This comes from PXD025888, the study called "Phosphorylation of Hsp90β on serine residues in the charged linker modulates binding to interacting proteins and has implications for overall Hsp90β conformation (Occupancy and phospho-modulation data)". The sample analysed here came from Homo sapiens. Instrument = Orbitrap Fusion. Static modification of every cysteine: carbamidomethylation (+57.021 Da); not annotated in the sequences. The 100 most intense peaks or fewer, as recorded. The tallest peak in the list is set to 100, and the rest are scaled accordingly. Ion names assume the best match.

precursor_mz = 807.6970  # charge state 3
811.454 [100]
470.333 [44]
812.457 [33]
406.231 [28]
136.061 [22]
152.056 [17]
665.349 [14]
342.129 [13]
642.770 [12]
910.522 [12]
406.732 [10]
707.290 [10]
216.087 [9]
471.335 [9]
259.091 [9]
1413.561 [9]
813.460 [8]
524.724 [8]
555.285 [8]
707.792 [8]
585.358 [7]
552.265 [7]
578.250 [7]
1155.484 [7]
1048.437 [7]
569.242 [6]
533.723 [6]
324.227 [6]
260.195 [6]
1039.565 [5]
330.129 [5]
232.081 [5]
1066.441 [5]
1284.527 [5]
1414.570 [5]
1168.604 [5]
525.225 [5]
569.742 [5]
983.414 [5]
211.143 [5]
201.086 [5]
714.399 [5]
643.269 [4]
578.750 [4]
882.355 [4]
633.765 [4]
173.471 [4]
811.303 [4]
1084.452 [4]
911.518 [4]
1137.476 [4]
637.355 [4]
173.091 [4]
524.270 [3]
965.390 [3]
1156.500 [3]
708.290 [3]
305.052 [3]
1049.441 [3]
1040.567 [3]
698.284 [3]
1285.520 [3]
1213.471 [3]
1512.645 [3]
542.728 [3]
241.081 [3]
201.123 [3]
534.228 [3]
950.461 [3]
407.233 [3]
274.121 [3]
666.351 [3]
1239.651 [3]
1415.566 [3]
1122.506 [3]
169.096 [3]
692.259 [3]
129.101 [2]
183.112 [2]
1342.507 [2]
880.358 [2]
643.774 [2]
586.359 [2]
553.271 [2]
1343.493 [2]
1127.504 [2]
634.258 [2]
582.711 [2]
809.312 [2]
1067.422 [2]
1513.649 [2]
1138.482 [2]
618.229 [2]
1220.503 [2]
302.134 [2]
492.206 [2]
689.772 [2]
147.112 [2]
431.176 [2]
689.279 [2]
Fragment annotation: 147.112 y1 +K; 260.195 y2 +L; 470.333 y4 +PL; 585.358 y5 +D; 714.399 y6 +E; 811.454 y7 +P; 406.231 y7++; 910.522 y8 +V; 1039.565 y9 +E; 1168.604 y10 +E; 1239.651 y11 +A; 129.101 y1-H2O; 169.096 b2-H3PO4; 882.355 b9-H3PO4; 492.206 b10-H3PO4++; 1084.452 b11-H3PO4; 542.728 b11-H3PO4++; 582.711 b11-H2O++; 1155.484 b12-H3PO4; 578.250 b12-H3PO4++; 618.229 b12-H2O++; 1284.527 b13-H3PO4; 642.770 b13-H3PO4++; 1413.561 b14-H3PO4; 707.290 b14-H3PO4++; 1512.645 b15-H3PO4; 173.091 internal TA; 201.086 internal AE; 211.143 internal PL; 241.081 internal EE-H2O; 259.091 internal EE; 302.134 internal TAE; 324.227 internal PLL; 330.129 internal AEE; 342.129 internal PED; 431.176 internal TAEE; 552.265 internal PEDPL; 665.349 internal PEDPLL; 406.732 y7++ 13C; 407.233 y7++ 13C2; 471.335 y4 13C; 553.271 internal PEDPL 13C; 578.750 b12-H3PO4++ 13C; 586.359 y5 13C; 643.269 b13-H3PO4++ 13C; 643.774 b13-H3PO4++ 13C2; 666.351 internal PEDPLL 13C; 707.792 b14-H3PO4++ 13C; 708.290 b14-H3PO4++ 13C2; 812.457 y7 13C; 813.460 y7 13C2; 911.518 y8 13C; 1040.567 y9 13C; 1156.500 b12-H3PO4 13C; 1285.520 b13-H3PO4 13C; 1414.570 b14-H3PO4 13C; 1415.566 b14-H3PO4 13C2; 1513.649 b15-H3PO4 13C
Best match: VS(ph)GDSSHTETTAEEVPEDPLLK
Confidence: 0.35
Other possibilities: VSGDSS(ph)HTETTAEEVPEDPLLK [0.30]; VSGDS(ph)SHTETTAEEVPEDPLLK [0.20]; VSGDSSHT(ph)ETTAEEVPEDPLLK [0.10]
Protein: BCL-6 corepressor (BCOR, Q6W2J9) | Protein positions: 1138-1159 | Protein's organism: Homo sapiens